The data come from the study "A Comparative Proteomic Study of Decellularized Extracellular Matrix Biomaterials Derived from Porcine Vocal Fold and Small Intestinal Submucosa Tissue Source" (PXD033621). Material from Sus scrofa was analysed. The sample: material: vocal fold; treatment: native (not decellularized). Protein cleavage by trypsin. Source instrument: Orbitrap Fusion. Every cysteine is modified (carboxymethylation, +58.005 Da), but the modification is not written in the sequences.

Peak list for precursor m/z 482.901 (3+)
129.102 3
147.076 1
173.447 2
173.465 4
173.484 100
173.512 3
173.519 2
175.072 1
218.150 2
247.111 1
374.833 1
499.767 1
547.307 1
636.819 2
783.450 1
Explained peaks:
| m/z | ion |
|---|---|
| 129.10 | y1-H2O |
| 147.08 | a2 |
| 175.07 | b2 |
| 218.15 | y2 |
| 499.77 | y9++ |
| 547.31 | y5 |
| 636.82 | y11++ |
Interpretation: SSCISQHVISEAK [0.90]
Calculated monoisotopic mass: 1445.6820 Da; Share of listed intensity explained: 9%; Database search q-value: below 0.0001; Observed mass: 1445.681 Da